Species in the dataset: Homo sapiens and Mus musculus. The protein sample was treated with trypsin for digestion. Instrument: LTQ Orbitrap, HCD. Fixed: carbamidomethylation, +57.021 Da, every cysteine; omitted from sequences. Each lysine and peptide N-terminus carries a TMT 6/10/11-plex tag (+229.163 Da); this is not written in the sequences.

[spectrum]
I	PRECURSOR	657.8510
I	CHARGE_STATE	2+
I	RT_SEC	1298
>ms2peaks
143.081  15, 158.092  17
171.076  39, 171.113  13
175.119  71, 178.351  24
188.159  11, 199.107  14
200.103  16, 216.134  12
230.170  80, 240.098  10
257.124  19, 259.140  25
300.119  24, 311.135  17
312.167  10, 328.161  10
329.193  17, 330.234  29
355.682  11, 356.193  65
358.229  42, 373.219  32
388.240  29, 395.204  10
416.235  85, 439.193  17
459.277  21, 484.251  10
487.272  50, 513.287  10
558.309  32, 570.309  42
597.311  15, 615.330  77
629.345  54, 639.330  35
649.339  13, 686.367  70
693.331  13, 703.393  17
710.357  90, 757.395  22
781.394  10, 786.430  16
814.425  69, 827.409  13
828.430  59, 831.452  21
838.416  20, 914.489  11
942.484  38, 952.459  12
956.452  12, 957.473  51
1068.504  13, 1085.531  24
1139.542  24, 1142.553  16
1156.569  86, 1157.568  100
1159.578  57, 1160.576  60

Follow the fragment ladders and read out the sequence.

Since the precursor at m/z 657.8510 has charge 2+, its neutral mass is 1313.687 Da.

y series, C-terminal end first, starting from the mass of water plus a proton (19.018):
y1 175.119: +156.101 = R
y3 373.219: +198.100 = a gap consistent with P + T
y(n) 757.395: +384.176 = an unread stretch
y(n) 828.430: +71.035 = A
y(n) 957.473: +129.043 = E
From the last y ion up to MH+: 357.22 = Q with the terminal +229.16

b ladder (N-terminus first), start = proton (1.007):
b1 358.229: +357.222 = Q with the terminal +229.16
b2 487.272: +129.043 = E
b3 558.309: +71.037 = A
b4 615.330: +57.021 = G
b5 686.367: +71.037 = A
b6 814.425: +128.058 = Q
b7 942.484: +128.059 = Q
The whole peptide (MH+ - H2O) lies 354.20 above the last b ion, matching an unread stretch

These singly charged ions give only part of the sequence: QEAGAQQ[gap 198.100]R.

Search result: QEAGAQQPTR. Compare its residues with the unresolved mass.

- PT: calculated 198.100, observed 198.100
The peptide's calculated mass is 1313.689 Da.

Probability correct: 99%
Fragment matches: 158.092 -> y1-NH3, 171.113 -> PT-CO internal, 175.119 -> y1, 199.107 -> PT internal, 200.103 -> AQ internal, 230.170 -> whole tag, 257.124 -> QQ internal, 259.140 -> y2-NH3, 328.161 -> AQQ internal, 330.234 -> a1, 356.193 -> y3-NH3, 358.229 -> b1, 373.219 -> y3, 459.277 -> a2, 484.251 -> y4-NH3, 487.272 -> b2, 558.309 -> b3, 615.330 -> b4, 649.339 -> parent-NH3++, 686.367 -> b5, 757.395 -> y7, 786.430 -> a6, 814.425 -> b6, 828.430 -> y8, 914.489 -> a7, 942.484 -> b7, 957.473 -> y9